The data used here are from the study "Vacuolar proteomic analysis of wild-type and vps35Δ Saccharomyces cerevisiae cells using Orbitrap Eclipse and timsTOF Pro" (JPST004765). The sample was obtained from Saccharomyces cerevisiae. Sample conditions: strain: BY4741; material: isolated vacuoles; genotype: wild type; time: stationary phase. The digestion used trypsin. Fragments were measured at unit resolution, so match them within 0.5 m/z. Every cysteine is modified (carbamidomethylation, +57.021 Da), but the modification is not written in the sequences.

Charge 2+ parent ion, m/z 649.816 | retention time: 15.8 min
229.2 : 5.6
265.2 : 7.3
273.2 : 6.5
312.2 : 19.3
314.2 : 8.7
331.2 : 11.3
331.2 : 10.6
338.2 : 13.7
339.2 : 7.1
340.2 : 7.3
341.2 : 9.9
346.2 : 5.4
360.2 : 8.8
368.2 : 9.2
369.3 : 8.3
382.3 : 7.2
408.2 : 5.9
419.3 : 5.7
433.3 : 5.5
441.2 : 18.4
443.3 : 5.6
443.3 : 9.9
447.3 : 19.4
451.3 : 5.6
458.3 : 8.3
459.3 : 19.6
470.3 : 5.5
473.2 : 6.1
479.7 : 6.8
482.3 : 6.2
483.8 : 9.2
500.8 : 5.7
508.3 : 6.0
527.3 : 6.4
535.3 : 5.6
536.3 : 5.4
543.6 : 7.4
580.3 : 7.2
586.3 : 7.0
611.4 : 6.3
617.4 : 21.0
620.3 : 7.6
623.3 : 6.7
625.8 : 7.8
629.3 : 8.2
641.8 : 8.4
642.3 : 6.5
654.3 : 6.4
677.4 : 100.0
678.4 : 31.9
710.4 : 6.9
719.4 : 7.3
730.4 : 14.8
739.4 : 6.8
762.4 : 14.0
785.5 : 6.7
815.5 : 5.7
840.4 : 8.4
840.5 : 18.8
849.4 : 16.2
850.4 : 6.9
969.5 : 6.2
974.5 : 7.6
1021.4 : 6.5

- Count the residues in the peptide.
  The peptide has 11 residues.

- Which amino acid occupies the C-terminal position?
  Aspartate (D).

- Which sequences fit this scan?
  ETVEYPVLHPD
Est. probability: 99%

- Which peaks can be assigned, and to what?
  312.2  b3-H2O+
368.2  y3+
441.2  b4-H2O+
459.3  b4+
580.3  y5+
677.4  y6+
678.4  y6+ isotope
719.4  b6+
840.5  y7+
969.5  y8+

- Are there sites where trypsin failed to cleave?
  None were missed.

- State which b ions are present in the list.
  b4 and b6.